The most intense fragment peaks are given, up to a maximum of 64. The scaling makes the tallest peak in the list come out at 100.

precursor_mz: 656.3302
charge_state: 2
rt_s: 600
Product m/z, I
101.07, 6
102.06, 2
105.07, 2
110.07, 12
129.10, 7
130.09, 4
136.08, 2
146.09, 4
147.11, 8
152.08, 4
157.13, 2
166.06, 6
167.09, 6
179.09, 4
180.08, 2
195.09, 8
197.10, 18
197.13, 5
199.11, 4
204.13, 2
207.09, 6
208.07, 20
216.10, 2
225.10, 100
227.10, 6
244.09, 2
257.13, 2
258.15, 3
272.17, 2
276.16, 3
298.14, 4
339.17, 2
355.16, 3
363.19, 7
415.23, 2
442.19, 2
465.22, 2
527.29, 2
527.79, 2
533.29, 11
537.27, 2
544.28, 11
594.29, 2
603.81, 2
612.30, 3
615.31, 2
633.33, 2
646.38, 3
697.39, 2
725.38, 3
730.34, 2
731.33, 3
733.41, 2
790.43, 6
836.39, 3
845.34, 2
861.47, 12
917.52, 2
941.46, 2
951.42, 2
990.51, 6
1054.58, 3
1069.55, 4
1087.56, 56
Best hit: SHPEAGSIGISEK
ID confidence: 0.99
Modifications: none
Elemental formula: C55H90N16O21
Calculated monoisotopic mass: 1310.6466 Da
Intensity explained: 71%
Backbone bonds with an ion: 11 of 12
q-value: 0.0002
From protein: Glutathione reductase (GLR1, P41921)
Protein positions: 378-390
Marked peaks:
* 147.11 = y1
* 276.16 = y2
* 363.19 = y3
* 533.29 = y5
* 646.38 = y6
* 733.41 = y7
* 790.43 = y8
* 861.47 = y9
* 990.51 = y10
* 1087.56 = y11
* 544.28 = y11^2+
* 225.10 = b2
* 836.39 = b9
* 129.10 = y1-18
* 130.09 = y1-17
* 258.15 = y2-18
* 1069.55 = y11-18
* 603.81 = y12-18^2+
* 207.09 = b2-18
* 197.10 = a2
* 199.11 = int PE-28
* 216.10 = int AGS
* 227.10 = int PE
* 298.14 = int PEA
* 355.16 = int PEAG
* 442.19 = int PEAGS
* 102.06 = E immonium
* 110.07 = H immonium

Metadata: The sample originates from Saccharomyces cerevisiae. Recorded for this sample: material: affinity-purified protein complexes from cell lysate; medium: YPD rich medium; time: grown to OD600 1.0; extract: anti-FLAG or IgG bead affinity purification, on-bead trypsin digest. Proteins were cut into peptides with trypsin. Acquisition: HCD on Q Exactive HF.